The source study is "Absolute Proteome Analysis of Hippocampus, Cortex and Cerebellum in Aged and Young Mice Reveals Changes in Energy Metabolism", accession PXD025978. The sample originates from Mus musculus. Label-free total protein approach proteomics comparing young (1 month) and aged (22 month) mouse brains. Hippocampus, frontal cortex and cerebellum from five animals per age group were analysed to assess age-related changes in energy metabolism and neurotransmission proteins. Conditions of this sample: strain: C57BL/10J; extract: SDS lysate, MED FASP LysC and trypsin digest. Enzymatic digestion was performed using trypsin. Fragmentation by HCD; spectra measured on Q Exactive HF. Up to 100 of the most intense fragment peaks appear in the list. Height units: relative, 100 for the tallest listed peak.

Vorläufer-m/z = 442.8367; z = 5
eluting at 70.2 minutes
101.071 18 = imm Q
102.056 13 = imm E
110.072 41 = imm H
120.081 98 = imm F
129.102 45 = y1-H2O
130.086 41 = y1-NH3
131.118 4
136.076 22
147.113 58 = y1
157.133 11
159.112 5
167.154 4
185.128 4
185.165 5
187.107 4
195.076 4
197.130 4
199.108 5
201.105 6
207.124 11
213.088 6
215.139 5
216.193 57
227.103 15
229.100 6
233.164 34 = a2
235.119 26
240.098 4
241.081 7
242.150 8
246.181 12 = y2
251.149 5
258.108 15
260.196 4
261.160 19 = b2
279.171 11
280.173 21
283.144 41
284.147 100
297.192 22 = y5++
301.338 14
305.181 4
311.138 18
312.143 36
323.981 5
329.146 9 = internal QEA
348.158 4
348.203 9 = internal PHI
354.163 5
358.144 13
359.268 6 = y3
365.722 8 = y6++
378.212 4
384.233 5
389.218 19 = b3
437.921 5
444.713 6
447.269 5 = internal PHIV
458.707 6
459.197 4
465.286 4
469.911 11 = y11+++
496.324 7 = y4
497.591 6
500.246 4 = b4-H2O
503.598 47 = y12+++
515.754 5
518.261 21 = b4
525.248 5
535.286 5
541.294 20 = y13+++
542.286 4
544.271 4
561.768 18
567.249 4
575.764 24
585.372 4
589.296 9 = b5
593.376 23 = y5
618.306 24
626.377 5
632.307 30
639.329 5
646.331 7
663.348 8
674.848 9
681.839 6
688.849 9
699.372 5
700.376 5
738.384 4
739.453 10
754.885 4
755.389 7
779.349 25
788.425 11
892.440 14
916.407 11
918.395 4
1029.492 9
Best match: FLQEALTMRQFDHPHIVK, probability 99%
Mods: none; Formula: C101H156N28O26S; Error: +0.2 ppm; Share of listed intensity explained: 42%; Bond coverage: 12 of 17; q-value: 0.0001; Observed mass: 2209.147 Da; Residues whose order the peaks leave open: F1-L2, M8-D12